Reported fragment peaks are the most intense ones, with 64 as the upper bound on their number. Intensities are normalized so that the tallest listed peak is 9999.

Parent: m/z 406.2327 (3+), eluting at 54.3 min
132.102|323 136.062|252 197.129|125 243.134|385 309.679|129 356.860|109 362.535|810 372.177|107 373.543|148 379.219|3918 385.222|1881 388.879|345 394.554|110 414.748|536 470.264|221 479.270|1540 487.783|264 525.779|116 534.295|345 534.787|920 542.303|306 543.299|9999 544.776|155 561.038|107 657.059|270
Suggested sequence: WRFKPIEQL, 99%
Molecular formula: C59H89N15O13 | Calculated monoisotopic mass: 1215.6764 Da | Backbone bonds with an ion: 4 of 8 | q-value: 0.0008 | Protein: Anaphase-promoting complex subunit 16 (ANAPC16, Q96DE5) | Species: Homo sapiens | Measured neutral mass: 1215.676 Da | Order not fixed by the main ion series: W1-K4, P5-I6
Annotated peaks: y1 at 132.10, b4++ at 309.68, b6++ at 414.75, b7++ at 479.27, b8++ at 543.30, y2-NH3 at 243.13, y3-NH3 at 372.18, b7-H2O++ at 470.26, b8-H2O++ at 534.30, b8-NH3++ at 534.79

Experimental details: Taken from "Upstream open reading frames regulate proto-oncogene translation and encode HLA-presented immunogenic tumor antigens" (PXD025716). Taxon: Homo sapiens. Immunopeptidome study searching for HLA class I ligands derived from upstream open reading frames (uORFs) in malignant and benign tissues to find tumor-associated antigens. This deposit holds only benign CD34-enriched hematopoietic progenitor cells from five donors, each measured in 3 to 5 technical replicate injections. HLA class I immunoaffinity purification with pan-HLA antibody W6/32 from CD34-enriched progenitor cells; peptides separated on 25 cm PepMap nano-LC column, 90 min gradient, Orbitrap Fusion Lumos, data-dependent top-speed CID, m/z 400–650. Experimental condition: material: CD34-enriched hematopoietic progenitor cells from mobilized blood; clinical group: benign (no hematological malignancy); extract: HLA class I peptides (W6/32 immunoaffinity); method: nano-LC-MS/MS, Orbitrap Fusion Lumos, CID, positive. Enzyme field: none; sample not digested. Fragmentation type: CID.